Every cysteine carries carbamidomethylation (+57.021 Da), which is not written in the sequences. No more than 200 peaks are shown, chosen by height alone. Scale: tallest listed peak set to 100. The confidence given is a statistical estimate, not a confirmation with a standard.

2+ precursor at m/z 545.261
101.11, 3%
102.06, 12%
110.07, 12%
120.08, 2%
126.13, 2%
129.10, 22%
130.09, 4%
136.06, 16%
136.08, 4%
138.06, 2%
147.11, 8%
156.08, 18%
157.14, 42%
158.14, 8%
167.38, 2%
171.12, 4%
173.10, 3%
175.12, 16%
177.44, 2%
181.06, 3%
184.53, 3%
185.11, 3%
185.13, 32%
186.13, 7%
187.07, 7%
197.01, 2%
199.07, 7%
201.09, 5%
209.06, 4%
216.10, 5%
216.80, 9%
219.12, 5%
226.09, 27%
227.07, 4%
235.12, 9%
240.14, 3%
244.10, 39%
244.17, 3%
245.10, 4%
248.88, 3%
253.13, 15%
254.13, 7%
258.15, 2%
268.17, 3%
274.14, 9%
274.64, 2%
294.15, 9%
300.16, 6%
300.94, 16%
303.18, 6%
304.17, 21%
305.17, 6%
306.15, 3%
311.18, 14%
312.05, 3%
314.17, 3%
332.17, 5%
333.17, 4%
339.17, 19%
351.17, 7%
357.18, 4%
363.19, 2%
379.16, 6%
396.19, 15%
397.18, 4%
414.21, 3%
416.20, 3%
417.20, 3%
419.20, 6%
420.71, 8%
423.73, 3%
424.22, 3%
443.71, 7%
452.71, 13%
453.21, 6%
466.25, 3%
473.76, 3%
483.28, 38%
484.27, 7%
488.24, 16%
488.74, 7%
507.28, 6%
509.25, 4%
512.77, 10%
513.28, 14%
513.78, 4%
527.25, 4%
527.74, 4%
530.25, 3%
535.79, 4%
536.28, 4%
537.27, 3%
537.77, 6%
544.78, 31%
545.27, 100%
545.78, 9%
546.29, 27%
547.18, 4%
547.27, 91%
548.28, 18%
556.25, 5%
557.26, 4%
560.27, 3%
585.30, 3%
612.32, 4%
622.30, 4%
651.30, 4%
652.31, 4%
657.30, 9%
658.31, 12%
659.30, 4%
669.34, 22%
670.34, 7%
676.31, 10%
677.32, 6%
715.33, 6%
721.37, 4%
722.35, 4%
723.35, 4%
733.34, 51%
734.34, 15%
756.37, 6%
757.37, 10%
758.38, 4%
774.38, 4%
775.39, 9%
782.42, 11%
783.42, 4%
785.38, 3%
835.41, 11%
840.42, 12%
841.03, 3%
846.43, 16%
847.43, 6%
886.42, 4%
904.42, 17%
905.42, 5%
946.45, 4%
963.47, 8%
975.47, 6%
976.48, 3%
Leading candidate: ENLGEPM[Oxidation]QR
Probability correct: 99%
Other contenders: n/a
Matched intensity: 37%; Cleavages seen: 6 of 8; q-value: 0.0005; Measured neutral mass: 1088.507 Da; Order taken from the database: E1-N2, P6-M7
Fragment matches: 102.06 is a1, 175.12 is y1, 216.10 is a2, 226.09 is b2-H2O, 227.07 is b2-NH3, 244.10 is b2, 245.10 is b2 isotope, 274.14 is y4²⁺, 274.64 is y4²⁺ isotope, 300.16 is internal LGE, 303.18 is y2, 339.17 is b3-H2O, 357.18 is b3, 396.19 is b4-H2O, 397.18 is b4-NH3, 483.28 is y4-CH4SO, 484.27 is y4-CH4SO isotope, 530.25 is y4-NH3, 547.27 is y4, 548.28 is y4 isotope, 612.32 is y5-CH4SO, 622.30 is b6-H2O, 658.31 is y5-H2O, 669.34 is y6-CH4SO, 676.31 is y5, 677.32 is y5 isotope, 715.33 is y6-H2O, 723.35 is b7-CH4SO, 733.34 is y6, 734.34 is y6 isotope, 782.42 is y7-CH4SO, 783.42 is y7-CH4SO isotope, 846.43 is y7, 847.43 is y7 isotope

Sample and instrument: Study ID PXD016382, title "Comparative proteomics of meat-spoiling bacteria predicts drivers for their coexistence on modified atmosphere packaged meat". Recorded for this sample: material: bacterial cells; medium: meat simulation medium; time: exponential growth phase. Protein cleavage by trypsin. Data were collected with HCD fragmentation on Q Exactive HF-X.